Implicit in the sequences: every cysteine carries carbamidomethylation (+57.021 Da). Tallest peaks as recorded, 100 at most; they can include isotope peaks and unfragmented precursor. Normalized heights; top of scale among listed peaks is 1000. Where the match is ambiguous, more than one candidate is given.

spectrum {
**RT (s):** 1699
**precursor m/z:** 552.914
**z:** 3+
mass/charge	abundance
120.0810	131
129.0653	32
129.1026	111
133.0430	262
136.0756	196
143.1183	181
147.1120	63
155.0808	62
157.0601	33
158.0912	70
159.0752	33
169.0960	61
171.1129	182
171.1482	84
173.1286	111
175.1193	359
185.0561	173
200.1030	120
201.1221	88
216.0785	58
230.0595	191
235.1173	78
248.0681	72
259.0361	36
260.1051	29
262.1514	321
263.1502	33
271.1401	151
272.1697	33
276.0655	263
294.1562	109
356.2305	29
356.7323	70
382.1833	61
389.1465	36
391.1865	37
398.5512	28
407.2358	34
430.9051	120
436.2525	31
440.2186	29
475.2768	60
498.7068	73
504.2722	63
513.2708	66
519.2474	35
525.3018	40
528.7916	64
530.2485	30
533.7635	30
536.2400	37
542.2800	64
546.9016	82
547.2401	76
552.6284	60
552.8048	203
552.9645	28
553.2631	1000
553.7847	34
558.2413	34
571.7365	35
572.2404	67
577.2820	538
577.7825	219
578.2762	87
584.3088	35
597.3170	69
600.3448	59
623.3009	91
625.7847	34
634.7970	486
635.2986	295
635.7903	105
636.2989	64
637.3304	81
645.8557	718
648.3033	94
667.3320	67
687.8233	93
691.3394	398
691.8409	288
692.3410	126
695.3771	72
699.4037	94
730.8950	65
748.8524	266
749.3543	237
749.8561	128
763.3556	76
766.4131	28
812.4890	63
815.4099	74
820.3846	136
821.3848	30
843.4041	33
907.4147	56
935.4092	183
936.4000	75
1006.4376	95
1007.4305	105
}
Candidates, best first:
  CDIDSQRDYLESR | 99%
Modified residues: only the fixed ones; Formula: C66H105N21O27S; Theoretical neutral mass: 1655.7209 Da; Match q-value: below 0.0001; Source protein: P-loop ATPase (FRAAL0809, Q0RSI4); Position in protein: 311-323; Species: Frankia alni; Order not fixed by the main ion series: Q6-D8
Peak identities: 577.2820 = y9++ | 634.7970 = y10++ | 691.3394 = y11++ | 175.1193 = y1+ | 262.1514 = y2+ | 635.2986 = y10++ isotope | 691.8409 = y11++ isotope | 748.8524 = y12++ | 276.0655 = b2+ | 133.0430 = a1+ | 749.3543 = y12++ isotope | 577.7825 = y9++ isotope | 136.0756 = imm Y | 749.8561 = y12++ 2nd isotope | 692.3410 = y11++ 2nd isotope | 546.9016 = precursor-H2O+++ | 547.2401 = precursor-H2O+++ isotope | 248.0681 = a2+ | 158.0912 = y1-NH3+ | 667.3320 = y5+ | 504.2722 = y4+ | 391.1865 = y3+ | 389.1465 = b3+ | 625.7847 = y10-H2O++ | 533.7635 = y8++
Further peaks fit a co-eluting peptide: VADGPDDAFAK, charge 2, m/z 553.26; its peaks: 147.1120 = y1+ | 171.1129 = b2+ | 436.2525 = y4+ | 763.3556 = y7+ | 820.3846 = y8+ | 935.4092 = y9+

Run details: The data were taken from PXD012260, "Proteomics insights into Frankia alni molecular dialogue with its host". This sample is of Frankia alni ACN14a origin. Sample conditions: strain: ACN14a. Peptides were produced with trypsin as the protease. The spectra were recorded on Q Exactive.